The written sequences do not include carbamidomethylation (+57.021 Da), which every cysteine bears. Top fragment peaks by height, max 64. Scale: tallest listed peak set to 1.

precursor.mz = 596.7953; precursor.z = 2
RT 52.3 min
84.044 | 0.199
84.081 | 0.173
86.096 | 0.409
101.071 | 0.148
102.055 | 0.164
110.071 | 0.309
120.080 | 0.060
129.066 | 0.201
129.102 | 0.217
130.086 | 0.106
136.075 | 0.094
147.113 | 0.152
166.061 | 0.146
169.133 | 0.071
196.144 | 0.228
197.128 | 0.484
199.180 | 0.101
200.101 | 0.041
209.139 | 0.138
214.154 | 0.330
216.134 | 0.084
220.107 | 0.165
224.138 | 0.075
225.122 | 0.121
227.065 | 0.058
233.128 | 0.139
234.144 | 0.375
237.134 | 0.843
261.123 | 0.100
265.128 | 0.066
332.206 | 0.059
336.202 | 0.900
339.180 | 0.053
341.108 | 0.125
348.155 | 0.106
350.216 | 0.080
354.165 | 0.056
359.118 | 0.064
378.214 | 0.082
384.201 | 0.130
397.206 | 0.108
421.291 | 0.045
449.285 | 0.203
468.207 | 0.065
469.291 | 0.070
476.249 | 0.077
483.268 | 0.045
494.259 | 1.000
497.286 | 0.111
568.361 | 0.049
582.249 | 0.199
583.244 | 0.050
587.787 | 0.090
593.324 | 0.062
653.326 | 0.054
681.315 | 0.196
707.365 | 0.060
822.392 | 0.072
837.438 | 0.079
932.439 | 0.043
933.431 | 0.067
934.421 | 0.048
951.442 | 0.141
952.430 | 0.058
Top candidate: QIEDNVPYSK - almost certain
Calculated monoisotopic mass: 1191.5772 Da
Mass error: -0.9 ppm
Matched intensity: 58%
Source protein: MICOS complex subunit MIC60 (MEDL_49631, A0A8S3TUH2)
Residues: 71-80
Protein's organism: Mytilus edulis
Measured neutral mass: 1191.576 Da
Order not shown by the fragments: Q1-I2
Peak assignments: 84.04 = imm E-H2O | 84.08 = imm K-NH3 | 86.10 = imm L/I | 101.07 = a1 | 102.06 = imm E | 129.10 = y1-H2O | 130.09 = y1-NH3 | 136.08 = imm Y | 147.11 = y1 | 169.13 = internal-VP-CO | 197.13 = internal-VP | 214.15 = a2 | 216.13 = y2-H2O | 224.14 = b2-H2O | 225.12 = b2-NH3 | 233.13 = internal-PY-CO | 234.14 = y2 | 261.12 = internal-PY | 341.11 = internal-EDN-H2O | 348.16 = internal-PYS | 354.17 = b3-NH3 | 359.12 = internal-EDN | 397.21 = y3 | 468.21 = b4-H2O | 476.25 = y4-H2O | 494.26 = y4 | 582.25 = b5-H2O | 583.24 = b5-NH3 | 587.79 = parent-H2O++ | 593.32 = y5 | 681.32 = b6-H2O | 707.37 = y6 | 822.39 = y7 | 933.43 = y8-H2O | 934.42 = y8-NH3 | 951.44 = y8

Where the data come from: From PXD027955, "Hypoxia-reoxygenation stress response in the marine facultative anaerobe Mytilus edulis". The sample was obtained from Mytilus edulis. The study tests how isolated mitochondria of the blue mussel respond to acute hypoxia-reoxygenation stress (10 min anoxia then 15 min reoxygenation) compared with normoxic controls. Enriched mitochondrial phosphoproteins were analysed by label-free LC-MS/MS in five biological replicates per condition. Experimental condition: material: digestive gland mitochondria; extract: phosphoprotein enrichment; treatment: normoxic control. Proteins were cut into peptides with trypsin. These spectra were measured on Q Exactive.